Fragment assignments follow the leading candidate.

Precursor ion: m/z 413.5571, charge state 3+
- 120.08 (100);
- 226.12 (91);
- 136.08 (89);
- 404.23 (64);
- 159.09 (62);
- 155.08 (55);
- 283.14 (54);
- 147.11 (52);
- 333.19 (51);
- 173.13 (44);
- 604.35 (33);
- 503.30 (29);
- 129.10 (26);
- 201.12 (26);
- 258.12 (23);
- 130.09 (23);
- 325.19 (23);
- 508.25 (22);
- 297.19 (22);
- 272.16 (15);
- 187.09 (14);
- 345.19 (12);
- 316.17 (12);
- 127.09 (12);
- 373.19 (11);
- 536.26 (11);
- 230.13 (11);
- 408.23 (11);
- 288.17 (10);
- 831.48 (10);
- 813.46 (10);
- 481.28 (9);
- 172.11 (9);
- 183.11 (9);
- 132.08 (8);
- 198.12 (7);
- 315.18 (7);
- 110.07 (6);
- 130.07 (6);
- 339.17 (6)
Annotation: Imm-F (120.08) | int. PG-CO (127.09) | y1-H2O (129.10) | y1-NH3 (130.09) | Imm-Y (136.08) | y1 (147.11) | int. PG (155.08) | Imm-W (159.09) | int. VT-CO (173.13) | int. VT-H2O (183.11) | int. VT (201.12) | int. PGA (226.12) | int. AW-CO (230.13) | int. AW (258.12) | int. AVT (272.16) | a2 (283.14) | y2-H2O (315.18) | y2-NH3 (316.17) | int. PGAV (325.19) | y2 (333.19) | y3 (404.23) | y4 (503.30) | a5 (508.25) | b5 (536.26) | y5 (604.35) | y8-H2O (813.46) | y8 (831.48)
Call: FYPGAVTVAWK (near certain)
Error: -0.1 ppm | Share of listed intensity explained: 88% | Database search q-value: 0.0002 | Measured neutral mass: 1237.649 Da | Order not fixed by the main ion series: F1-P3, G4-A5

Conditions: The sample originates from Homo sapiens. Experimental condition: material: urine; method: Orbitrap Exploris 480, FAIMS 3 compensation voltages, 180 min gradient. Digestion: trypsin. Acquired with HCD fragmentation.